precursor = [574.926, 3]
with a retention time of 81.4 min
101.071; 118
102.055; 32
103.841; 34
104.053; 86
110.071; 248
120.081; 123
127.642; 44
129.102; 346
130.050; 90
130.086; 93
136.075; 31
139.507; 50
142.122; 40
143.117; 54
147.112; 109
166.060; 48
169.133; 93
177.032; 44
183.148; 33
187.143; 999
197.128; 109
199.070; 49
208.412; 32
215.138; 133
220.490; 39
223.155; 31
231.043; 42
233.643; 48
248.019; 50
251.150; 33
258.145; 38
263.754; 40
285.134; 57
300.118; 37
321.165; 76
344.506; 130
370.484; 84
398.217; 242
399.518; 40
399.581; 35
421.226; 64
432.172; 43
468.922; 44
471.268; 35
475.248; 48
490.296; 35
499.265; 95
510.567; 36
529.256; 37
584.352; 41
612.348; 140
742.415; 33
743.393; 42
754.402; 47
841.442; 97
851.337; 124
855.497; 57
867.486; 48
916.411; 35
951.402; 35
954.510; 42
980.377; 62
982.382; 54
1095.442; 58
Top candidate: TIFHLMPC[Glutathione]AEQK [high]
Modifications: glutathionylation on C8 | Chemical formula: C73H115N19O23S3 | Monoisotopic mass: 1721.7575 Da | Backbone bonds with an ion: 6 of 11 | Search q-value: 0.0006 | Measured neutral mass: 1721.756 Da
Peaks accounted for:
101.071; 118 "Imm-Q"
102.055; 32 "Imm-E"
103.841; 34 "unknown"
104.053; 86 "Imm-M"
110.071; 248 "Imm-H"
120.081; 123 "Imm-F"
127.642; 44 "unknown"
129.102; 346 "y1-H2O"
130.050; 90 "unknown"
130.086; 93 "y1-NH3"
136.075; 31 "unknown"
139.507; 50 "unknown"
142.122; 40 "unknown"
143.117; 54 "unknown"
147.112; 109 "y1"
166.060; 48 "unknown"
169.133; 93 "unknown"
177.032; 44 "unknown"
183.148; 33 "unknown"
187.143; 999 "a2"
197.128; 109 "b2-H2O"
199.070; 49 "unknown"
208.412; 32 "unknown"
215.138; 133 "b2"
220.490; 39 "unknown"
223.155; 31 "HL-CO internal"
231.043; 42 "unknown"
233.643; 48 "unknown"
248.019; 50 "unknown"
251.150; 33 "HL internal"
258.145; 38 "y2-NH3"
263.754; 40 "unknown"
285.134; 57 "FH internal"
300.118; 37 "unknown"
321.165; 76 "unknown"
344.506; 130 "unknown"
370.484; 84 "unknown"
398.217; 242 "IFH internal"
399.518; 40 "unknown"
399.581; 35 "unknown"
421.226; 64 "unknown"
432.172; 43 "unknown"
468.922; 44 "unknown"
471.268; 35 "a4"
475.248; 48 "y4"
490.296; 35 "unknown"
499.265; 95 "b4"
510.567; 36 "unknown"
529.256; 37 "FHLM internal"
584.352; 41 "a5"
612.348; 140 "b5"
742.415; 33 "unknown"
743.393; 42 "b6"
754.402; 47 "unknown"
841.442; 97 "unknown"
851.337; 124 "unknown"
855.497; 57 "unknown"
867.486; 48 "unknown"
916.411; 35 "unknown"
951.402; 35 "unknown"
954.510; 42 "unknown"
980.377; 62 "y6"
982.382; 54 "unknown"
1095.442; 58 "unknown"

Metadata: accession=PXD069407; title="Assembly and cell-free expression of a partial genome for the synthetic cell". The digestion used trypsin. Instrument: Q Exactive.